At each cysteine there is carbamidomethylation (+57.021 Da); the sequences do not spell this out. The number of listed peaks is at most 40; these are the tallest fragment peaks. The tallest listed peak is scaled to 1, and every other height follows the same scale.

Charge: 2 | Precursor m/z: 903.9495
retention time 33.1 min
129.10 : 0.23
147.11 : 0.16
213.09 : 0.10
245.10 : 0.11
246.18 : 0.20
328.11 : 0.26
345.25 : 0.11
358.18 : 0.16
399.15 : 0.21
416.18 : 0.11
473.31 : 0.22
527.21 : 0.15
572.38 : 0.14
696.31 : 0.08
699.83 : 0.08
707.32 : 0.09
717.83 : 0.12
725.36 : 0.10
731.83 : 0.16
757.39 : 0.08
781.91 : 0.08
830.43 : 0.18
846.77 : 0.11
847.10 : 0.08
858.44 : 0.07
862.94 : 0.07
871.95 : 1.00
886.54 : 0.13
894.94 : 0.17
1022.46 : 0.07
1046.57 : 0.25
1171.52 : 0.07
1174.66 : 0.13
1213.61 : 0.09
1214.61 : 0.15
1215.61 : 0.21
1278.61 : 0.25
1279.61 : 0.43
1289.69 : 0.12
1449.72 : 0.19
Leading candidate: M(ox)PLCDKCGSGIVGAVVK
Posterior probability: 99%
Modified residues: oxidation on M1
Mass error: +0.4 ppm
Matched intensity: 59%
Protein match: PDZ and LIM domain protein 3 (PDLIM3, Q53GG5)
Residues: 291-307
Protein's organism: Homo sapiens
Residues the ladder does not order: G8-I11
Fragment assignments:
129.10 : 0.23 y1-H2O
147.11 : 0.16 y1
213.09 : 0.10 unassigned
245.10 : 0.11 b2
246.18 : 0.20 y2
328.11 : 0.26 unassigned
345.25 : 0.11 y3
358.18 : 0.16 b3
399.15 : 0.21 unassigned
416.18 : 0.11 unassigned
473.31 : 0.22 y5
527.21 : 0.15 unassigned
572.38 : 0.14 y6
696.31 : 0.08 b13++
699.83 : 0.08 unassigned
707.32 : 0.09 unassigned
717.83 : 0.12 unassigned
725.36 : 0.10 y14++
731.83 : 0.16 b14++
757.39 : 0.08 unassigned
781.91 : 0.08 y15++
830.43 : 0.18 y16++
846.77 : 0.11 unassigned
847.10 : 0.08 unassigned
858.44 : 0.07 unassigned
862.94 : 0.07 unassigned
871.95 : 1.00 precursor-CH4SO++
886.54 : 0.13 y10
894.94 : 0.17 precursor-H2O++
1022.46 : 0.07 unassigned
1046.57 : 0.25 y11
1171.52 : 0.07 b11-CH4SO
1174.66 : 0.13 y12
1213.61 : 0.09 unassigned
1214.61 : 0.15 unassigned
1215.61 : 0.21 unassigned
1278.61 : 0.25 unassigned
1279.61 : 0.43 unassigned
1289.69 : 0.12 y13
1449.72 : 0.19 y14

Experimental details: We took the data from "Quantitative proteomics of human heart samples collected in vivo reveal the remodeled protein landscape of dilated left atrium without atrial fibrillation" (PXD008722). The sample is from Homo sapiens. Experimental condition: material: right atrium biopsy; clinical group: mitral valve regurgitation; fraction: 2. Protease used: trypsin. Acquisition details: instrument Q Exactive, fragmentation HCD.